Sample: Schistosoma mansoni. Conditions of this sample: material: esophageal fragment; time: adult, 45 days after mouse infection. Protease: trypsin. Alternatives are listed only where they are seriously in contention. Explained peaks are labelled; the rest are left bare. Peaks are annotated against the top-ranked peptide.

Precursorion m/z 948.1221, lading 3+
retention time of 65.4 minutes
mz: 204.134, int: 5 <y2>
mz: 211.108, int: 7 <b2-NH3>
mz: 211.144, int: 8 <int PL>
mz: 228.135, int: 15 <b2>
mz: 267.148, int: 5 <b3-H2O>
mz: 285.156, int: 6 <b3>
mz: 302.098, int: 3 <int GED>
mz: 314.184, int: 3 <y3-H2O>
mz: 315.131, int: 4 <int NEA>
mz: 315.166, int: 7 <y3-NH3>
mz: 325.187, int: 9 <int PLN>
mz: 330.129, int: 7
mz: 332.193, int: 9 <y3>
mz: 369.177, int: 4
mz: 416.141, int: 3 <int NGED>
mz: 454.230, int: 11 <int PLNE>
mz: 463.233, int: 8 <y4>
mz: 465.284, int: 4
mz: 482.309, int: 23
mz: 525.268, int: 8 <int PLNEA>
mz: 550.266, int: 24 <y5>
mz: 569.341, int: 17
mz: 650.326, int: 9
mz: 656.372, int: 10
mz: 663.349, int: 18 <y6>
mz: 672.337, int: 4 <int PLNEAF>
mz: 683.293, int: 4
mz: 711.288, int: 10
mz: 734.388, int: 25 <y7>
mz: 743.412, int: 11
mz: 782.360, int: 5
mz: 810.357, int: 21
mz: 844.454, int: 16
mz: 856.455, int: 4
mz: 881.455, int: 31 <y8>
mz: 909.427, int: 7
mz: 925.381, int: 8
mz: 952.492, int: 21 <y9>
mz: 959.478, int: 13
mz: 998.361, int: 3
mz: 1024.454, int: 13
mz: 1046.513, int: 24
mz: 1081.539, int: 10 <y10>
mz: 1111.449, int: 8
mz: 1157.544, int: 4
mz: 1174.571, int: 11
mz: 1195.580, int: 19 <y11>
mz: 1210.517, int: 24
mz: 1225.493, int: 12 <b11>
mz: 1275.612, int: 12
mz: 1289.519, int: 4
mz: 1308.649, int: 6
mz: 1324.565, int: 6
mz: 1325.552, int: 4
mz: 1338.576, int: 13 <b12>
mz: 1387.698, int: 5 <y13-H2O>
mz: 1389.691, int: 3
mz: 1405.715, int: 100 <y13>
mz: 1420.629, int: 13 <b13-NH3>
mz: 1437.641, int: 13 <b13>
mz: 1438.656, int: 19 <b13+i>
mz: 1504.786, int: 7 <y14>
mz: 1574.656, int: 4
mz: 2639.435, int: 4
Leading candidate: LNGEDVC[+57.0215]GQDHLVPLNEAFALSMQGK, 99%
Monoisotopic mass: 2841.3426 Da; Bond coverage: 15 of 25; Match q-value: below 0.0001; Measured neutral mass: 2841.344 Da; Order taken from the database: L1-N2, E4-H11, P14-L15, G25-K26